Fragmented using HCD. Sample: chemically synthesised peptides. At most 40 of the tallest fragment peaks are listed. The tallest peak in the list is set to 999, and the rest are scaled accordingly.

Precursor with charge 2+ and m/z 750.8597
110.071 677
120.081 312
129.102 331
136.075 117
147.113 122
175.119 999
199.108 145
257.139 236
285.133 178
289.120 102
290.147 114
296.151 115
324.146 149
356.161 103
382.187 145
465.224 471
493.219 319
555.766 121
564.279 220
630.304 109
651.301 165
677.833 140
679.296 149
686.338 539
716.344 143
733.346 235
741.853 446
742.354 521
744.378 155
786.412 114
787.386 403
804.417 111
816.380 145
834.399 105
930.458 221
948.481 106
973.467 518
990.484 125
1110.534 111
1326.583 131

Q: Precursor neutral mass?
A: A neutral mass of 1499.705 Da follows from (m/z − 1.00728) × 2.

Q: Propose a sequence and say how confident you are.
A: EPFHWAWTRDR
ID confidence: confident, 99%

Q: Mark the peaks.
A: Imm-H 110.071 | Imm-F 120.081 | y1 175.119 | a2 199.108 | internal FH-CO 257.139 | internal FH 285.133 | y2 290.147 | internal HW-CO 296.151 | internal HW 324.146 | b3-H2O 356.161 | internal PFH 382.187 | b4-H2O 493.219 | y8-NH3++ 555.766 | y8++ 564.279 | y10-NH3++ 677.833 | b5-H2O 679.296 | y10++ 686.338 | y5-NH3 716.344 | precursor-H2O++ 741.853 | precursor-NH3++ 742.354 | y6-H2O 786.412 | y6-NH3 787.386 | y6 804.417 | y7-NH3 973.467 | y7 990.484 | y8-NH3 1110.534 | b10 1326.583

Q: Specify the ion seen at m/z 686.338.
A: m/z 686.338 is due to y10++, that is, the last 10 residues (PFHWAWTRDR), charge 2+.

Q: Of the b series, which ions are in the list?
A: b10.